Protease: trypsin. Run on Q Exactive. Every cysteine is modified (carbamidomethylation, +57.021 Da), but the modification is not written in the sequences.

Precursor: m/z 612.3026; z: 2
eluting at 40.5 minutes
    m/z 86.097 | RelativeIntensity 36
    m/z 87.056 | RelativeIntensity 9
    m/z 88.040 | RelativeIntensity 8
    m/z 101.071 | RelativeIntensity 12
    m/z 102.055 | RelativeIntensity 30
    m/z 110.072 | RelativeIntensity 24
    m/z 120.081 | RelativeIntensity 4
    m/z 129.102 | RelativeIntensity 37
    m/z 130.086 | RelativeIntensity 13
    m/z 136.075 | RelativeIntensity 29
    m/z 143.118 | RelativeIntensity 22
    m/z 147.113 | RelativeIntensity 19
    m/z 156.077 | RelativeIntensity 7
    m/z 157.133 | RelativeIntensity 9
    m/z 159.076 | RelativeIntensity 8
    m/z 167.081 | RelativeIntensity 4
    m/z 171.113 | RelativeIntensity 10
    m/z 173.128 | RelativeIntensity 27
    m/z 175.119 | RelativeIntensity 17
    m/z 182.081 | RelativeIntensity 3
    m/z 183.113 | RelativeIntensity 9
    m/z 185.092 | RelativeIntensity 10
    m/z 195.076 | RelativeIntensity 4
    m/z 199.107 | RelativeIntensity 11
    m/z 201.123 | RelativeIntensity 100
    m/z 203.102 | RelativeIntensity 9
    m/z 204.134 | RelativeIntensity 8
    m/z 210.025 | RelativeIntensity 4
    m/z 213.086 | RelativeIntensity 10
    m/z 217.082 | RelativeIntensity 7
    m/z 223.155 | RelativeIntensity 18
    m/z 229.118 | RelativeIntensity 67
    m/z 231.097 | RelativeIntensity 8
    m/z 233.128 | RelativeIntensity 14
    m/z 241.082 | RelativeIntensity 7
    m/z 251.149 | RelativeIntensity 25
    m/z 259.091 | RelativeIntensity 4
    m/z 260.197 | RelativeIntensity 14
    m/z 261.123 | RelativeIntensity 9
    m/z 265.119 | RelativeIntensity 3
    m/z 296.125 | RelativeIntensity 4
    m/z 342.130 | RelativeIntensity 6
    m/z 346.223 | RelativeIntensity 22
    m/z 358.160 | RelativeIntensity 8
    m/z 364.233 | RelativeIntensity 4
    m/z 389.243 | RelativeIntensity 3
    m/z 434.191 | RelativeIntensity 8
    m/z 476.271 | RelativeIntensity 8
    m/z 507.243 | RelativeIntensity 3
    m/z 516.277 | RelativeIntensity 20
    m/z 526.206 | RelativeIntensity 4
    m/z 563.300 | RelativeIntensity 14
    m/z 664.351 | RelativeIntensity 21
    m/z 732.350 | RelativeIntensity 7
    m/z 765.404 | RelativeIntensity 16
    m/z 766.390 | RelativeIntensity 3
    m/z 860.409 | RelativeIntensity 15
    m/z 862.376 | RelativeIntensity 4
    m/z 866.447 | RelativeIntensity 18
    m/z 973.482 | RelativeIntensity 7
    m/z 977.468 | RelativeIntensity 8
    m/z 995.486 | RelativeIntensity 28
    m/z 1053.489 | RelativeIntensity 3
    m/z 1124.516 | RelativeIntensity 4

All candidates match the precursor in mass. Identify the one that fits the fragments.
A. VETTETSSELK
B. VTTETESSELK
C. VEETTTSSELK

C fits best. Count the b and y ions that match: 9 for A, 7 for B and 11 for C.

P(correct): 99%
Fragment ions:
- 147.113: y1
- 260.197: y2
- 389.243: y3
- 476.271: y4
- 563.300: y5
- 664.351: y6
- 765.404: y7
- 866.447: y8
- 995.486: y9
- 229.118: b2
- 358.160: b3
- 129.102: y1-H2O
- 130.086: y1-NH3
- 977.468: y9-H2O
- 201.123: a2
- 185.092: int. TT-H2O
- 203.102: int. TT
- 213.086: int. ET-H2O
- 217.082: int. SE
- 231.097: int. ET
- 241.082: int. EE-H2O
- 259.091: int. EE
- 86.097: imm L/I
- 102.055: imm E